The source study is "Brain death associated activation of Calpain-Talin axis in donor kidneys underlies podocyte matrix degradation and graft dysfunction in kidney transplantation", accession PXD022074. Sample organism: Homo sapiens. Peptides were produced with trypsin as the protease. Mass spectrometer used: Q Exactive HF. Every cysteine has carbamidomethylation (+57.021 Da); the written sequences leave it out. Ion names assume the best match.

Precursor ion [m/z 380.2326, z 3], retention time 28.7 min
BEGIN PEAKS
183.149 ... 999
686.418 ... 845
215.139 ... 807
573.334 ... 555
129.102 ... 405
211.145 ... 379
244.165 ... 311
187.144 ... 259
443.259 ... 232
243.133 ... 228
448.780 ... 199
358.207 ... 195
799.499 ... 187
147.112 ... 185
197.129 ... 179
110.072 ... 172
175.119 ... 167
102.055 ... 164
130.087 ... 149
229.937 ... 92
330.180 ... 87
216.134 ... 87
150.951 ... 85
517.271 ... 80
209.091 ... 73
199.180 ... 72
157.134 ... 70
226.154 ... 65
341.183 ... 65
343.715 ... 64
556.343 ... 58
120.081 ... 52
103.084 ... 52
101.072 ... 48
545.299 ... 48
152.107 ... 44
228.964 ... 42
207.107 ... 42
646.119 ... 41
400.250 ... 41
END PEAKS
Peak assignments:
| m/z | ion |
|---|---|
| 102.055 | immonium E |
| 129.102 | y1-H2O |
| 130.087 | y1-NH3 |
| 147.112 | y1 |
| 183.149 | int PI-CO |
| 211.145 | int PI |
| 215.139 | a2 |
| 216.134 | int SK |
| 226.154 | y2-H2O |
| 243.133 | b2 |
| 244.165 | y2 |
| 341.183 | y3-NH3 |
| 343.715 | y6^2+ |
| 358.207 | y3 |
| 400.250 | y7^2+ |
| 443.259 | int ISKN |
| 448.780 | y8^2+ |
| 573.334 | y5 |
| 686.418 | y6 |
| 799.499 | y7 |
ID: LEPIISKNPK
Confidence in the match: 0.99
Modified residues: none; Formula: C52H91N13O15; Theoretical neutral mass: 1137.6758 Da; Explained intensity: 78%; Order not fixed by the main ion series: L1-E2, S6-K7